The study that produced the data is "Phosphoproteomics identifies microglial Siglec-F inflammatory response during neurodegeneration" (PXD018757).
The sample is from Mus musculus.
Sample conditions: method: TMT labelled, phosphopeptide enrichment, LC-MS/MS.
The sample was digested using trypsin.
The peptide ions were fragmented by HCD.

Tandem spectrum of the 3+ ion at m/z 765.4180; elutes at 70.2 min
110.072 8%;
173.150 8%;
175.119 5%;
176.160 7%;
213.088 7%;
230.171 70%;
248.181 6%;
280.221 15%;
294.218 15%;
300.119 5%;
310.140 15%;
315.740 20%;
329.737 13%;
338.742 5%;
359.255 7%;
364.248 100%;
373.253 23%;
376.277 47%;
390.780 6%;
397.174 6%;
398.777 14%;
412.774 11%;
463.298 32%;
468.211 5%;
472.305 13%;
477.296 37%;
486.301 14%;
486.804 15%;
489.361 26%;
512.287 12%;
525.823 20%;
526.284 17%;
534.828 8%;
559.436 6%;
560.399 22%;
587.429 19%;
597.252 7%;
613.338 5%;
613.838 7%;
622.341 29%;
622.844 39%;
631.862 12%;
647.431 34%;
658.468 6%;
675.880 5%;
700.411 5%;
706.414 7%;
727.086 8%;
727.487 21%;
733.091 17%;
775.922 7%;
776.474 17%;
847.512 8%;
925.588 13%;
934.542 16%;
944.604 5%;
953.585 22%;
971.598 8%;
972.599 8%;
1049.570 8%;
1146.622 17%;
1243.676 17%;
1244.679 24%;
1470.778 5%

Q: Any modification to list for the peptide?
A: Yes (a TMT 6/10/11-plex tag on the N-terminus, a TMT 6/10/11-plex tag on K1, phosphorylation on S3 and a TMT 6/10/11-plex tag on K15).

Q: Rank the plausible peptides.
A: [TMT6plex]-K[TMT6plex]AS[Phospho]PEPPDSAESALK[TMT6plex] 99%

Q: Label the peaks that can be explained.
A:
m/z 364.25: b3-H3PO4++
m/z 230.17: whole tag
m/z 376.28: y1
m/z 622.84: y10++ M+1
m/z 477.30: b5-H3PO4++
m/z 647.43: y4
m/z 622.34: y10++
m/z 489.36: y2
m/z 1244.68: y10 M+1
m/z 953.59: b5-H3PO4
m/z 560.40: y3
m/z 727.49: b3-H3PO4
m/z 525.82: b6-H3PO4++
m/z 587.43: b1
m/z 1146.62: y9
m/z 526.28: b5++
m/z 776.47: y5
m/z 1243.68: y10
m/z 934.54: y7
m/z 310.14: int PPD
m/z 294.22: b1++
m/z 329.74: b2++
m/z 631.86: b8-H3PO4++
m/z 412.77: b4-H3PO4++
m/z 847.51: y6
m/z 1049.57: y8
m/z 213.09: int PD
m/z 613.84: y10-H2O++ M+1
m/z 597.25: int PPDSAE
m/z 658.47: b2
m/z 559.44: a1
m/z 397.17: int PPDS
m/z 300.12: int PDS
m/z 613.34: y10-H2O++
m/z 468.21: int PPDSA